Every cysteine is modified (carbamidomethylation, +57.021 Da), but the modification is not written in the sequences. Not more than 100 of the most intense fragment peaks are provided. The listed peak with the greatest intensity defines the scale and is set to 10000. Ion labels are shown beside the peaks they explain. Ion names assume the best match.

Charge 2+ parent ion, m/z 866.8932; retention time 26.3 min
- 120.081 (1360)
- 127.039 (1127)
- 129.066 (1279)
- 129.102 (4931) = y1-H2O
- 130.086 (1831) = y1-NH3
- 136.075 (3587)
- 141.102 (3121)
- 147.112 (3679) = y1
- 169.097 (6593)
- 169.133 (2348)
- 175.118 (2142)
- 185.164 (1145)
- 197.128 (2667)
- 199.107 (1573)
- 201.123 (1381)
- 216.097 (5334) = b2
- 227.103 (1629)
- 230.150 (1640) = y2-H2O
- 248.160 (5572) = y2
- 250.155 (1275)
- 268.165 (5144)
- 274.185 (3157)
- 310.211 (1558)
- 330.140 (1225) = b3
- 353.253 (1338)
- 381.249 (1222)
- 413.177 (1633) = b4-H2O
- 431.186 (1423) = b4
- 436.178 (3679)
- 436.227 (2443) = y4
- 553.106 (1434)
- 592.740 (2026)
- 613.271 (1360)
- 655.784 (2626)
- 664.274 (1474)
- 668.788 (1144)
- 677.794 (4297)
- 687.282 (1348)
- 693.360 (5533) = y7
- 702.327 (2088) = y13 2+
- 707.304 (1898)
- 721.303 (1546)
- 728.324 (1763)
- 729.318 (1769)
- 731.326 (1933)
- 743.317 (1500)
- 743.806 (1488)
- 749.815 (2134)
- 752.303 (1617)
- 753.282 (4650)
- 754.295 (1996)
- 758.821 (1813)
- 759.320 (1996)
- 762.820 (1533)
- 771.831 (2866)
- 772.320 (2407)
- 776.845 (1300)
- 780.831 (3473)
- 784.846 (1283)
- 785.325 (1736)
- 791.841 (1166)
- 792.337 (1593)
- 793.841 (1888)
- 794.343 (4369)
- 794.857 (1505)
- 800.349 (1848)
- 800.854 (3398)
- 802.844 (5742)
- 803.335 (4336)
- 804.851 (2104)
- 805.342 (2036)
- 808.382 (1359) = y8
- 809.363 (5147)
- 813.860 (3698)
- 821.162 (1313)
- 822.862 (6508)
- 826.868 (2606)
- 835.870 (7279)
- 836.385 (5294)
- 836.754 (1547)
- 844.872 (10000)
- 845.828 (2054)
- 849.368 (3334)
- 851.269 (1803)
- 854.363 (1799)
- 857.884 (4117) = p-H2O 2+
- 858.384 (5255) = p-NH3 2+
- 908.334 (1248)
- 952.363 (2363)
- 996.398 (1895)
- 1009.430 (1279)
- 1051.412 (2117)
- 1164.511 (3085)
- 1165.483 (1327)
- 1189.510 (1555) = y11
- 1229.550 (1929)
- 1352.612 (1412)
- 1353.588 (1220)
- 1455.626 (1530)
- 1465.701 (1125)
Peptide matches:
1) TNNTLTIEDSGIGMTK and a calcium ion in place of two protons (+37.947 Da), position not fixed by the fragments: 0.90
From protein: Heat shock protein 90 (PF3D7_0708400, Q8IC05) | Observed mass: 1731.772 Da

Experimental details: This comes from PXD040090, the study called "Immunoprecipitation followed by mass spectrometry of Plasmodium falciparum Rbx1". This sample is of Plasmodium falciparum 3D7 origin. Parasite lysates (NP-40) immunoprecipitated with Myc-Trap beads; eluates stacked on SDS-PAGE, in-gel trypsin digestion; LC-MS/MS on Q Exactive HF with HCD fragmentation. Conditions of this sample: genotype: episomal PfRbx1-myc expression; treatment: Myc-Trap immunoprecipitation; extract: anti-Myc immunoprecipitate eluate. Digested with trypsin. Recorded with HCD fragmentation (instrument: Q Exactive HF).